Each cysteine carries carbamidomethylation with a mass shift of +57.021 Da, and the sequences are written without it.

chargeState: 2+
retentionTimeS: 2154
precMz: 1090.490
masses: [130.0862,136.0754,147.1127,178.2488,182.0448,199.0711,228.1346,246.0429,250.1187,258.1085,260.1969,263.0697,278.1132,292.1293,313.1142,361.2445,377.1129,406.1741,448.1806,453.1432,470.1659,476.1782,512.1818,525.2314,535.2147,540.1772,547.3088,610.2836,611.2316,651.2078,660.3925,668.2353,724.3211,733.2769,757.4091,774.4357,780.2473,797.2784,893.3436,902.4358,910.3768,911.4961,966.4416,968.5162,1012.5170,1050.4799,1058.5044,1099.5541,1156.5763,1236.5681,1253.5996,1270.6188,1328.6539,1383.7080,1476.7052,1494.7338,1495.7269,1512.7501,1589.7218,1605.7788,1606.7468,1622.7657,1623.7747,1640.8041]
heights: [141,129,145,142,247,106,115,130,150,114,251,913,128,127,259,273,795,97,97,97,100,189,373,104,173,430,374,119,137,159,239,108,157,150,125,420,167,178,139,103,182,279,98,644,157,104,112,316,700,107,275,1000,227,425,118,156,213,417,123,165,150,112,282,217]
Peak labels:
147.1127 → y1 +K
260.1969 → y2 +L
361.2445 → y3 +T
547.3088 → y5 +GE
660.3925 → y6 +L
774.4357 → y7 +N
911.4961 → y8 +H
968.5162 → y9 +G
1099.5541 → y10 +M
1156.5763 → y11 +G
1270.6188 → y12 +N
1383.7080 → y13 +I
1512.7501 → y14 +E
1640.8041 → y15 +Q
902.4358 → y16(2+) +Y
263.0697 → b2 +DM(ox)
377.1129 → b3 +N
540.1772 → b4 +Y
668.2353 → b5 +Q
797.2784 → b6 +E
130.0862 → y1-NH3
757.4091 → y7-NH3
1253.5996 → y12-NH3
1494.7338 → y14-H2O
1495.7269 → y14-NH3
1623.7747 → y15-NH3
199.0711 → b2-CH4SO
313.1142 → b3-CH4SO
476.1782 → b4-CH4SO
651.2078 → b5-NH3
733.2769 → b6-CH4SO
780.2473 → b6-NH3
893.3436 → b7-NH3
512.1818 → a4
228.1346 → internal-IN
250.1187 → internal-NY-CO
258.1085 → internal-QE
278.1132 → internal-NY
292.1293 → internal-YQ
406.1741 → internal-NYQ
535.2147 → internal-NYQE
136.0754 → imm. Y
Best match: DM(ox)NYQEINGMGHNLGETLK (confidence 0.99)
Formula: C90H142N26O33S2
Calculated mass: 2178.9674 Da
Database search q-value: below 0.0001

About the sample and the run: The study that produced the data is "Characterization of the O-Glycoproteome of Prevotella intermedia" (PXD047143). Sample origin: Prevotella intermedia ATCC 25611 = DSM 20706. The sample: strain: ATCC 25611. Digested with trypsin. Spectra were acquired on Orbitrap Fusion Lumos.